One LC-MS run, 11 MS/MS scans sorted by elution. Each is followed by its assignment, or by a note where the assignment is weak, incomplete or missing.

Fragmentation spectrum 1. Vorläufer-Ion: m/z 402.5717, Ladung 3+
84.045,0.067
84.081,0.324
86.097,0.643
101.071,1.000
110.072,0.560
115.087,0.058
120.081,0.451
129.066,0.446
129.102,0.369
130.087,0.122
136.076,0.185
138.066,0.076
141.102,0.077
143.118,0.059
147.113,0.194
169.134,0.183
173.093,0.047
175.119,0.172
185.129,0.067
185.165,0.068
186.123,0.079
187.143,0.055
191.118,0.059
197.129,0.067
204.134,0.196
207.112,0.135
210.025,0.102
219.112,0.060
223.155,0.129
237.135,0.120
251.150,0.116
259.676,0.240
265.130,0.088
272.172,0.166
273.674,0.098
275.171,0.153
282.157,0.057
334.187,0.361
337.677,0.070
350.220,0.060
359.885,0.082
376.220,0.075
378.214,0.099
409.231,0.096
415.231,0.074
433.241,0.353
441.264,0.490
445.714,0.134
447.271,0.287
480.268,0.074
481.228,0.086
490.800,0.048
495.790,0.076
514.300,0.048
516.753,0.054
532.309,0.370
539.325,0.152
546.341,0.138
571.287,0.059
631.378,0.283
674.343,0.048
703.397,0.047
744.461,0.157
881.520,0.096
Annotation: 147.113 = y1 +K, 204.134 = y2 +G, 275.171 = y3 +A, 376.220 = y4 +T, 433.241 = y5 +G, 532.309 = y6 +V, 631.378 = y7 +V, 744.461 = y8 +I, 881.520 = y9 +H, 441.264 = y9(2+), 490.800 = y10(2+) +V, 539.325 = y11(2+) +P, 359.885 = y11(3+), 129.066 = b2 +GA, 129.102 = y1-H2O, 130.087 = y1-NH3, 186.123 = y2-H2O, 415.231 = y5-H2O, 514.300 = y6-H2O, 101.071 = a2, 169.134 = internal PV-CO, 173.093 = internal TA, 197.129 = internal PV, 223.155 = internal HI-CO, 237.135 = internal VH, 251.150 = internal HI, 334.187 = internal PVH, 350.220 = internal VHI, 447.271 = internal PVHI, 546.341 = internal PVHIV, 84.081 = imm. K-NH3, 86.097 = imm. L/I, 110.072 = imm. H
Proposed peptide: GAPVHIVVGTAGK 75%

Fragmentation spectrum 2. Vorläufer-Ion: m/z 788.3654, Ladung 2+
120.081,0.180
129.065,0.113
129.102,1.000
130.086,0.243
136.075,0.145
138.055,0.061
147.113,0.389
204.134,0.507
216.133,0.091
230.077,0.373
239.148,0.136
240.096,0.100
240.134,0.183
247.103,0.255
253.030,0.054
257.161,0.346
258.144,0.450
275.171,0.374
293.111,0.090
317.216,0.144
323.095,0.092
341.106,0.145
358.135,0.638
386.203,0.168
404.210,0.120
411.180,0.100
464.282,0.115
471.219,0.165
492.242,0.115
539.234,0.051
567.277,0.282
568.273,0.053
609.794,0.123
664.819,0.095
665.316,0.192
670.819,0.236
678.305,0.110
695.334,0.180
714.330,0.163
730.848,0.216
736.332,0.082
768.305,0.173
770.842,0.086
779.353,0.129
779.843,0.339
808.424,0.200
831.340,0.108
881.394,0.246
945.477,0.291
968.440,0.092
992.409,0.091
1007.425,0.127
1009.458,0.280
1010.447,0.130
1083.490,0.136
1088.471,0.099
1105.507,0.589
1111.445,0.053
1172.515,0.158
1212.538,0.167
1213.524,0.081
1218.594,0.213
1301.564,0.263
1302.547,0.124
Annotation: 147.113 = y1 +K, 204.134 = y2 +G, 317.216 = y3 +I, 464.282 = y4 +F, 1083.490 = y10, 1212.538 = y11 +E, 670.819 = y12(2+) +K, 714.330 = y13(2+) +S, 492.242 = b4, 1111.445 = b10, 129.102 = y1-H2O, 130.086 = y1-NH3, 779.353 = parent-NH3(2+), 120.081 = imm. F
Proposed peptide: FSKEDSNSTDFIGK with an M+1 precursor 80%

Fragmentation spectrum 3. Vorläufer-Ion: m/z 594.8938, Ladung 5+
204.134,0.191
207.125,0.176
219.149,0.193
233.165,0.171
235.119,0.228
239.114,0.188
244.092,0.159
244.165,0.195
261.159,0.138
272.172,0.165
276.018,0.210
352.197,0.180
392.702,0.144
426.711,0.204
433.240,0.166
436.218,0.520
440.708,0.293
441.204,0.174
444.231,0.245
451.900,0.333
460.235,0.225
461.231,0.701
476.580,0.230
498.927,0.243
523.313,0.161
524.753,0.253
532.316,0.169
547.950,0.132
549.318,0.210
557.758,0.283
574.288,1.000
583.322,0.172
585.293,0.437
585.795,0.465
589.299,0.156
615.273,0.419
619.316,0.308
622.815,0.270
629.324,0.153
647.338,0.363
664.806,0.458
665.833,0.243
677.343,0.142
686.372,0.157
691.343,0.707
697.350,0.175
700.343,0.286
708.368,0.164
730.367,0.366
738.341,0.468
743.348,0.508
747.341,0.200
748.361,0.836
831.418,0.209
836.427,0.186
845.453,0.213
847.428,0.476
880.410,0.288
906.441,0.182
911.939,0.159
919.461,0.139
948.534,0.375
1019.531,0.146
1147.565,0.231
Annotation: 204.134 = y2 +GK, 433.240 = y4 +TQ, 647.338 = y6 +DV, 392.702 = y7(2+) +H, 436.218 = y8(2+) +S, 557.758 = y11(2+) +GAD, 615.273 = y12(2+) +D, 664.806 = y13(2+) +V, 738.341 = y14(2+) +F, 911.939 = y17(2+) +PHL, 697.350 = y20(3+) +PAV, 583.322 = b5, 743.348 = b6 +C[Carbamidomethyl], 880.410 = b7 +H, 440.708 = b7(2+), 524.753 = b9(2+) +PA, 1147.565 = b10 +V, 574.288 = b10(2+), 622.815 = b11(2+) +P, 691.343 = b12(2+) +H, 461.231 = b12(3+), 498.927 = b13(3+) +L, 547.950 = b14(3+) +F, 619.316 = b16(3+) +VD, 700.343 = b19(3+) +GAD, 629.324 = y6-H2O, 919.461 = b16-H2O(2+), 207.125 = internal HP-CO, 233.165 = internal LF-CO, 235.119 = internal HP, 244.092 = internal DGA, 261.159 = internal LF
Proposed peptide: RPSEIC[Carbamidomethyl]HPAVPHLFVDGADSHDVTQGK with an M+1 precursor 99%
Bond coverage: 16 of 26
Protein match: Calpain-6 (NEMVEDRAFT_v1g191580, A7SN59)
Protein's organism: Nematostella vectensis

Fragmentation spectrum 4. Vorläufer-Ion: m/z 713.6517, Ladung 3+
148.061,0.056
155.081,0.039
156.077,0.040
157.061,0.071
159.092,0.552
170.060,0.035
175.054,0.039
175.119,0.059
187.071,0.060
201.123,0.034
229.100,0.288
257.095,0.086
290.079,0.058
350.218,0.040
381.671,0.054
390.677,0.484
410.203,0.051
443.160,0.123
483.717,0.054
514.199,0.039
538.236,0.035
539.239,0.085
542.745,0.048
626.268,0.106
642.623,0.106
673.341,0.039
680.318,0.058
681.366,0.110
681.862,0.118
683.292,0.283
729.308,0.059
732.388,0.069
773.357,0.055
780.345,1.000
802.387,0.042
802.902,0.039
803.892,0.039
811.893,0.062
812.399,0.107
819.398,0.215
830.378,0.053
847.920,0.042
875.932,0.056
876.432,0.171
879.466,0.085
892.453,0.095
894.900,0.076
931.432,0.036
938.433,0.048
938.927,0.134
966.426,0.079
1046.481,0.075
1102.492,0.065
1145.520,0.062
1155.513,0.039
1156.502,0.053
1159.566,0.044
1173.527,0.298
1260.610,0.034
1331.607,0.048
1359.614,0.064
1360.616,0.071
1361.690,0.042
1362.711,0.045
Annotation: 175.119 = y1 +R, 539.239 = y4 +GFC[Carbamidomethyl], 626.268 = y5 +S, 683.292 = y6 +G, 780.345 = y7 +P, 390.677 = y7(2+), 966.426 = y8 +W, 483.717 = y8(2+), 773.357 = b7, 830.378 = b8 +G, 931.432 = b9 +T, 1102.492 = b11 +NG, 1173.527 = b12 +A, 1359.614 = b13 +W, 381.671 = y7-H2O(2+), 542.745 = b11-H2O(2+), 1155.513 = b12-H2O, 1156.502 = b12-NH3, 802.387 = a8, 1331.607 = a13, 155.081 = internal PG, 159.092 = imm. W, 1360.616 = b13 iso1
Proposed peptide: [Carbamidomethyl]-GSGYTLHGTNGAWPGSGFC[Carbamidomethyl]R 40% / GSGYTLH[Carbamidomethyl]GTNGAWPGSGFC[Carbamidomethyl]R 30%
The fragments leave the site open.

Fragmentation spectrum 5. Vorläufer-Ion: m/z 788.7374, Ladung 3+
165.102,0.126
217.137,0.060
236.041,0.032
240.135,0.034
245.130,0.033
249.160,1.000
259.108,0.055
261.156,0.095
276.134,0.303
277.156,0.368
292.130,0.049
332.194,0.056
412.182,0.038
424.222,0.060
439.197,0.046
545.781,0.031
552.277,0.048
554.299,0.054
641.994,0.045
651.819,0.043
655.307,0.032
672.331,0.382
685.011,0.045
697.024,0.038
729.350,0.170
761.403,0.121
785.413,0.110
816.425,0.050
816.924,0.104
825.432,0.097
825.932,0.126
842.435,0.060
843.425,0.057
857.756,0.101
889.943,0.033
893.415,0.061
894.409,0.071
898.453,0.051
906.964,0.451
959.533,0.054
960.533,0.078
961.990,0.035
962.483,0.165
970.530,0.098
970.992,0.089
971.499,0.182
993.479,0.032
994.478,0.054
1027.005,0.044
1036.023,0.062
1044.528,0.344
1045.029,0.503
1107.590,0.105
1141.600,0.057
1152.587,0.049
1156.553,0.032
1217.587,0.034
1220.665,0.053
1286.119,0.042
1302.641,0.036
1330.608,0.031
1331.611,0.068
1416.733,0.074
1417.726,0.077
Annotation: 261.156 = y2 +NK, 332.194 = y3 +A, 672.331 = y6 +PNE, 785.413 = y7 +I, 970.530 = y8 +K[Carbamidomethyl], 1107.590 = y9 +H, 554.299 = y9(2+), 1220.665 = y10 +I, 761.403 = y13(2+) +SDV, 825.432 = y14(2+) +Q, 906.964 = y15(2+) +Y, 970.992 = y16(2+) +Q, 1044.528 = y17(2+) +F, 277.156 = b2 +YI, 424.222 = b3 +F, 552.277 = b4 +Q, 655.307 = y6-NH3, 545.781 = y9-NH3(2+), 816.425 = y14-H2O(2+), 816.924 = y14-NH3(2+), 898.453 = y15-NH3(2+), 961.990 = y16-H2O(2+), 962.483 = y16-NH3(2+), 1036.023 = y17-NH3(2+), 249.160 = a2, 276.134 = internal FQ, 292.130 = internal QY, 412.182 = internal PNEA, 439.197 = internal FQY, 825.932 = y14(2+) iso1, 971.499 = y16(2+) iso1, 1045.029 = y17(2+) iso1
Proposed peptide: YIFQYQSDVIHK[Carbamidomethyl]IPNEANK 70%

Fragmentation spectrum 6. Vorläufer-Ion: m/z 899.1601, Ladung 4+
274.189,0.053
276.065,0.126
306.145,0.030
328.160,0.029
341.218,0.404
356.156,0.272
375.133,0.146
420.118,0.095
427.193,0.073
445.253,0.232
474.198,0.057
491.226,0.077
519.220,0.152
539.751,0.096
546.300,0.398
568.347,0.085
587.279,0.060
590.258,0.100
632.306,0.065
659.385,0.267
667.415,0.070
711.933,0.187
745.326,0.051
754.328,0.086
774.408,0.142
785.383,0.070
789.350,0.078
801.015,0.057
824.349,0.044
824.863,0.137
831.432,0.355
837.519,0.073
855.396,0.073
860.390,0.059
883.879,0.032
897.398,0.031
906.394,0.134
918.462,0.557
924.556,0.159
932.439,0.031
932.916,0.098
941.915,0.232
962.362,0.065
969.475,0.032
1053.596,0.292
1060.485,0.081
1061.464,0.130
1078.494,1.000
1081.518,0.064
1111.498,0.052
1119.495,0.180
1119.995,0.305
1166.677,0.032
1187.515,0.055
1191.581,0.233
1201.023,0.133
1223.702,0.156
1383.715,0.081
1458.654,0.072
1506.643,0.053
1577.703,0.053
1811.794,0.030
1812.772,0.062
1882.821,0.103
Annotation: 274.189 = y2 +VR, 445.253 = y4 +GN, 546.300 = y5 +T, 659.385 = y6 +I, 774.408 = y7 +D, 831.432 = y8 +G, 918.462 = y9 +S, 1078.494 = y10 +C[Carbamidomethyl], 539.751 = y10(2+), 1191.581 = y11 +I, 855.396 = y16(2+), 276.065 = b2 +C[Carbamidomethyl]D, 375.133 = b3 +V, 962.362 = b8, 1506.643 = b13, 1577.703 = b14 +A, 789.350 = b14(2+), 824.863 = b15(2+) +A, 1811.794 = b16 +Y, 906.394 = b16(2+), 1882.821 = b17 +A, 941.915 = b17(2+), 1119.495 = b21(2+), 1201.023 = b22(2+) +Y, 801.015 = b22(3+), 1060.485 = y10-H2O, 1061.464 = y10-NH3, 587.279 = y11-H2O(2+), 745.326 = b13-NH3(2+), 897.398 = b16-H2O(2+), 932.916 = b17-H2O(2+), 306.145 = internal AAY, 356.156 = internal PSGN, 420.118 = internal C[Carbamidomethyl]SGD, 519.220 = internal PSGNY, 632.306 = internal PSGNYI, 1119.995 = b21(2+) iso1
Proposed peptide: C[Carbamidomethyl]DVYTDHAKDTTVAAYAPSGNYIC[Carbamidomethyl]SGDITGNVR with an M+2 precursor 99%
Bond coverage: 18 of 32
Protein match: Actin-interacting protein 1 (NEMVEDRAFT_v1g164461, A7RZB4)
Protein's organism: Nematostella vectensis

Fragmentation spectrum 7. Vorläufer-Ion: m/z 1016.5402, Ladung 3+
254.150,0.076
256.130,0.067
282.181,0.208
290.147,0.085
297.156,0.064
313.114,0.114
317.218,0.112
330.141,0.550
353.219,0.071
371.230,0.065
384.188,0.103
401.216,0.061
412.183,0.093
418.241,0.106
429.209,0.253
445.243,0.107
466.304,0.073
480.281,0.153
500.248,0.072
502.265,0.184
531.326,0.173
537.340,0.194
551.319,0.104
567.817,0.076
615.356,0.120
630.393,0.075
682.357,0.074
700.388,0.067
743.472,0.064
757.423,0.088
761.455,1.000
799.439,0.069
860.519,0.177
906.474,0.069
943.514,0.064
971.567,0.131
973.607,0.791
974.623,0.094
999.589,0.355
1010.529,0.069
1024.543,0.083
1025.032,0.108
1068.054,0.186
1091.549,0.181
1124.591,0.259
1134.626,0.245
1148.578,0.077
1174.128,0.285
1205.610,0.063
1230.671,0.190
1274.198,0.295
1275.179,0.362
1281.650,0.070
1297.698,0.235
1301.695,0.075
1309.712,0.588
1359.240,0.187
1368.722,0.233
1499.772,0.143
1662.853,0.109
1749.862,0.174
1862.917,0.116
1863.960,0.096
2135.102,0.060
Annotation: 290.147 = y2 +DR, 418.241 = y3 +K, 531.326 = y4 +L, 630.393 = y5 +V, 743.472 = y6 +L, 971.567 = y8 +NN, 1134.626 = y9 +Y, 567.817 = y9(2+), 1297.698 = y10 +Y, 1368.722 = y11 +A, 1025.032 = y16(2+), 330.141 = b3 +SNQ, 429.209 = b4 +V, 500.248 = b5 +A, 799.439 = b8 +SLV, 401.216 = y3-NH3, 1301.695 = y22-NH3(2+), 313.114 = b3-NH3, 412.183 = b4-NH3, 682.357 = b7-H2O, 1662.853 = b15-NH3, 1010.529 = parent-H2O(3+), 353.219 = internal ISK[Acetyl]-H2O, 371.230 = internal ISK[Acetyl]
Proposed peptide: SNQVASLVISK[Acetyl]LSYM[Oxidation]AYYNNLVLKDR 85%
Bond coverage: 14 of 25
Protein match: Vitellogenin (NEMVEDRAFT_v1g205229, A7S177)
Protein's organism: Nematostella vectensis

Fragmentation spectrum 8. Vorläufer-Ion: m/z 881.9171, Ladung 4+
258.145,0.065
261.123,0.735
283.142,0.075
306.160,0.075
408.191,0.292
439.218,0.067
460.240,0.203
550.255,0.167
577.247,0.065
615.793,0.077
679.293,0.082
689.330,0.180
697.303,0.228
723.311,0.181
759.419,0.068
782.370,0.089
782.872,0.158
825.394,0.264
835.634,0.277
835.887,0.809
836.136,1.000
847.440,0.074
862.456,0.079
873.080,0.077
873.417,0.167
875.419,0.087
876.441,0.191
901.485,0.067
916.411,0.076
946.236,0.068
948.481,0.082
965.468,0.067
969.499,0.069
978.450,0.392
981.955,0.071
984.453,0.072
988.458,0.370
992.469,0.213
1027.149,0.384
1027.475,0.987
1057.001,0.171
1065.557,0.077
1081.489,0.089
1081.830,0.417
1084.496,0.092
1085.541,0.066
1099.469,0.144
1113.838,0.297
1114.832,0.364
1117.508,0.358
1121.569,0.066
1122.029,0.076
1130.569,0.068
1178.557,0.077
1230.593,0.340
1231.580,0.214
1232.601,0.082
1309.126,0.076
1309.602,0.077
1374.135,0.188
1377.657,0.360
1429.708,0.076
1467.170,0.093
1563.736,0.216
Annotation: 439.218 = y3 +YEK, 697.303 = y5 +EE, 825.394 = y6 +K, 988.458 = y7 +Y, 1117.508 = y8 +E, 1230.593 = y9 +L, 615.793 = y9(2+), 1377.657 = y10 +F, 689.330 = y10(2+), 1563.736 = y11 +W, 782.370 = y11(2+), 992.469 = y15(2+), 1057.001 = y16(2+) +E, 1178.557 = y18(2+) +DK, 1309.126 = y20(2+) +NF, 873.080 = y20(3+), 1027.149 = y23(3+) +FWE, 1081.489 = y24(3+) +Y, 1113.838 = y25(3+) +P, 835.634 = y25(4+), 258.145 = y2-H2O, 550.255 = y4-H2O, 679.293 = y5-H2O, 873.417 = y13-H2O(2+), 408.191 = internal PYF, 723.311 = internal PYFWE, 782.872 = y11(2+) iso1, 835.887 = y25(4+) iso1, 836.136 = y25(4+) iso2, 1027.475 = y23(3+) iso1, 1081.830 = y24(3+) iso1
Proposed peptide: AIPYFWENFDKEGYSLWFLEYKEEYEK with an M+1 precursor 70% / AIPYFWEN[Deamidated]FDKEGYSLWFLEYKEEYEK 25%
The extra dalton could be deamidation or an isotope peak.
Protein match: Elongation factor 1-gamma (NEMVEDRAFT_v1g178546, A7RIW1)
Protein's organism: Nematostella vectensis

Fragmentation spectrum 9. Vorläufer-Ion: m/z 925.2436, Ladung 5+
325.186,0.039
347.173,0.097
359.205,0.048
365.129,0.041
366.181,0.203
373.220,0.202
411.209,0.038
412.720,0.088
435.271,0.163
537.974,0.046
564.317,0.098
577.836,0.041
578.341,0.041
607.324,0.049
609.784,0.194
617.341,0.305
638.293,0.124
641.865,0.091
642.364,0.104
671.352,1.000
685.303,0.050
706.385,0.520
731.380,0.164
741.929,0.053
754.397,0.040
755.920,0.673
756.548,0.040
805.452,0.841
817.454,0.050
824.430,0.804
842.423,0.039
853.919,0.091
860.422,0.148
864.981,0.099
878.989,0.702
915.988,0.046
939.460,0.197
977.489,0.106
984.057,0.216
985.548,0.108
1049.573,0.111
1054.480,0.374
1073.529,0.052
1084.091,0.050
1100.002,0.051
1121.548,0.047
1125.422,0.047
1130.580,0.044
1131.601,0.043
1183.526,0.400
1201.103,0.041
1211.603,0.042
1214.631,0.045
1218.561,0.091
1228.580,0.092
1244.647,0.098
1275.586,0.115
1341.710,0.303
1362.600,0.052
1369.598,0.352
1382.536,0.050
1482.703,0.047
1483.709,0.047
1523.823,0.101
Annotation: 435.271 = y3 +FIR, 564.317 = y4 +E, 824.430 = y6 +PY, 412.720 = y6(2+), 939.460 = y7 +D, 1054.480 = y8 +D, 1183.526 = y9 +E, 1369.598 = y10 +W, 685.303 = y10(2+), 1482.703 = y11 +L, 577.836 = b10(2+), 641.865 = b11(2+) +Q, 706.385 = b12(2+) +E, 755.920 = b13(2+) +V, 805.452 = b14(2+) +V, 878.989 = b15(2+) +F, 984.057 = b17(2+) +PL, 1049.573 = b18(2+) +M, 617.341 = b5-H2O, 578.341 = b10(2+) iso1, 642.364 = b11(2+) iso1, 1483.709 = y11 iso1
Proposed peptide: IMRPHVHGIIQEVVFPLMC[Carbamidomethyl]YTDEDQELWEDDPYEFIR with an M+2 precursor 90%
Bond coverage: 16 of 36
Protein match: Importin N-terminal domain-containing protein (NEMVEDRAFT_v1g177781, A7RH01)
Protein's organism: Nematostella vectensis

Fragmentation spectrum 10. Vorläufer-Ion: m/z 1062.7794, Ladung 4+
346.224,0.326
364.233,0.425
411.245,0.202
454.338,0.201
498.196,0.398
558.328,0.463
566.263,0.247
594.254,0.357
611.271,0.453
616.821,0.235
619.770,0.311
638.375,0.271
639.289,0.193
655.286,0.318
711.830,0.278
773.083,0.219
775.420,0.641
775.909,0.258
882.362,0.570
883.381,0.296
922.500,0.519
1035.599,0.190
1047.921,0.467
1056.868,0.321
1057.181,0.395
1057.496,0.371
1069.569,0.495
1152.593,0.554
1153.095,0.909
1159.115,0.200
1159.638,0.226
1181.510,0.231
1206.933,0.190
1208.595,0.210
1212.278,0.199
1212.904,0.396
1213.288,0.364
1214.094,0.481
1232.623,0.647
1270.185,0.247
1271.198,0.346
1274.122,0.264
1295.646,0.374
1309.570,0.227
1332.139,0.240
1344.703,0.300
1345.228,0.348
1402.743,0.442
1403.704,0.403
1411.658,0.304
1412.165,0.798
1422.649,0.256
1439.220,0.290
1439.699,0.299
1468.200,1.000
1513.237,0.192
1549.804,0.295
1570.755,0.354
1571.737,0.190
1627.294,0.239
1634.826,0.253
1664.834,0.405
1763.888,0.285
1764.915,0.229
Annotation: 558.328 = y5, 1214.094 = y21(2+), 1295.646 = y22(2+) +Y, 1439.220 = y25(2+) +SSL, 1212.278 = y32(3+), 498.196 = b4, 611.271 = b5 +I, 594.254 = b5-NH3
Proposed peptide: GYYNIPIATLDFSSLYPSIMMAHNLC[Carbamidomethyl]YTSLLHPSQVK with an M+3 precursor 55%

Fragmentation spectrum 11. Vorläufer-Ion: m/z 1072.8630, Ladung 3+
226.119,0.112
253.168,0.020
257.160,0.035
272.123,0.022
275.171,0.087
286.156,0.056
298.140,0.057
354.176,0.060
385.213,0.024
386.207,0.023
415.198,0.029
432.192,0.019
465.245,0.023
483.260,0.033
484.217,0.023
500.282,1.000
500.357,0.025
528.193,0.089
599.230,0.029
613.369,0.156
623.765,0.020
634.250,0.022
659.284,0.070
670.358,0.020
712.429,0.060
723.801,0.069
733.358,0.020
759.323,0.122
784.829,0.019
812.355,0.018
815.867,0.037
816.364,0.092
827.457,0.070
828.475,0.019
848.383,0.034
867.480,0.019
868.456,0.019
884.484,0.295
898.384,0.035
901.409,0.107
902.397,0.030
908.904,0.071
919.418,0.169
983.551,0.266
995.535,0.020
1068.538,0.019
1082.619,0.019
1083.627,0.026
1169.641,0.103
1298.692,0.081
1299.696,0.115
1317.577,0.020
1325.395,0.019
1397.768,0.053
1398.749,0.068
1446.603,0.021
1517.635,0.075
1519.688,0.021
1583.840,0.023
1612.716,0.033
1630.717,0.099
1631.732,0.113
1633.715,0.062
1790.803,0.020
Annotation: 275.171 = y2 +QK, 500.282 = y4 +PQ, 613.369 = y5 +L, 712.429 = y6 +V, 827.457 = y7 +D, 884.484 = y8 +G, 983.551 = y9 +V, 1082.619 = y10 +V, 1169.641 = y11 +S, 1298.692 = y12 +E, 1397.768 = y13 +V, 1583.840 = y14 +W, 432.192 = b4, 733.358 = b7 +TSL, 848.383 = b8 +D, 919.418 = b9 +A, 1317.577 = b13, 1446.603 = b14 +E, 1517.635 = b15 +A, 1630.717 = b16 +L, 257.160 = y2-H2O, 386.207 = y3-NH3, 483.260 = y4-NH3, 901.409 = b9-H2O, 1612.716 = b16-H2O, 226.119 = internal PQ, 272.123 = internal AEA, 286.156 = internal WV, 354.176 = internal PQQ, 415.198 = internal WVE, 528.193 = internal PDDAE, 599.230 = internal PDDAEA, 1083.627 = y10 iso1, 1299.696 = y12 iso1, 1631.732 = b16 iso1
Proposed peptide: TLGC[Carbamidomethyl]TSLDAPDDAEALWVESVVGDVLPQQK with an M+3 precursor 99%
Bond coverage: 19 of 29
Protein match: CS domain-containing protein (NEMVEDRAFT_v1g245344, A7SHP9)
Protein's organism: Nematostella vectensis

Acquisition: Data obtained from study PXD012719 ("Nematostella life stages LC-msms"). This sample is of Nematostella vectensis origin. Peptides were produced with trypsin as the protease. Setup: Q Exactive, HCD.